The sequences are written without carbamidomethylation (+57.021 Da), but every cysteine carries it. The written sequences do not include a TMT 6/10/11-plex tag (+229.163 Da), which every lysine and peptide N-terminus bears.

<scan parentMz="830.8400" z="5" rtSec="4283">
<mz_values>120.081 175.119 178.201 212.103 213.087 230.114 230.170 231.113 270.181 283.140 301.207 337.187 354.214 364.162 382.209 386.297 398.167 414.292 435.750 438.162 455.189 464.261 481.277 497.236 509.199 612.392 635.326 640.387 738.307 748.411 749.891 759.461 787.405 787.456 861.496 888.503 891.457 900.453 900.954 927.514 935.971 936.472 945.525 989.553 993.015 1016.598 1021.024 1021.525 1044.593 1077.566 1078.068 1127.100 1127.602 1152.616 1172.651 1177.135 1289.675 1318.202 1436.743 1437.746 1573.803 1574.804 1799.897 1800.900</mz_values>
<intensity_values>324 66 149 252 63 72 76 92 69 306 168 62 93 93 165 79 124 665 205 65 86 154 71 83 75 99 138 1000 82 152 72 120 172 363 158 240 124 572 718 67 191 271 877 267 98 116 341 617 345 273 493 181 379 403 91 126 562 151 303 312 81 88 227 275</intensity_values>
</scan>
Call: ALPEFTGVQTQDPNAVVIGLAPEHFHYQLLNQAFR
Confidence in the match: secure, 99%
Mods: only the fixed ones
Elemental formula: C188[13C]4H290N49[15N]O53
Monoisotopic mass: 4149.1639 Da
Share of listed intensity explained: 89%
Bonds covered: 22 of 34
Measured neutral mass: 4149.164 Da
Residues the ladder does not order: P3-E4, T10-V16, G19-L20, P22-E23, N31-F34
Assignments: 120.081: imm F, 175.119: y1+, 212.103: int PN, 213.087: int DP, 230.114: int QT, 230.170: intact tag, 270.181: int AVV, 283.140: int PNA, 301.207: b1+, 364.162: int PEH, 382.209: int PNAV, 386.297: a2+, 398.167: int DPNA, 414.292: b2+, 455.189: int QDPN, 481.277: int PNAVV, 612.392: a4+, 635.326: y5+, 640.387: b4+, 748.411: y6+, 759.461: a5+, 787.405: y12++, 787.456: b5+, 861.496: y7+, 888.503: b6+, 900.453: y14++, 900.954: y14++ 13C, 927.514: b7-H2O+, 935.971: y15++, 936.472: y15++ 13C, 945.525: b7+, 989.553: y8+, 1016.598: a8+, 1021.024: y17++, 1021.525: y17++ 13C, 1044.593: b8+, 1077.566: y18++, 1078.068: y18++ 13C, 1127.100: y19++, 1127.602: y19++ 13C, 1152.616: y9+, 1172.651: b9+, 1289.675: y10+, 1436.743: y11+, 1437.746: y11+ 13C, 1573.803: y12+, 1574.804: y12+ 13C, 1799.897: y14+, 1800.900: y14+ 13C

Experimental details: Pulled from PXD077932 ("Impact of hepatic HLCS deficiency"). The sample was taken from Mus musculus. Conditions of this sample: run type: fraction series; material: liver; genotype: Hlcs floxed; time: 24 h fasted; tmt mix: eGFP-injected control and iCre-injected Hlcs liver knockout; fraction: 10. The digestion used trypsin. The instrument in this experiment was Orbitrap Fusion Lumos; ions were fragmented by HCD.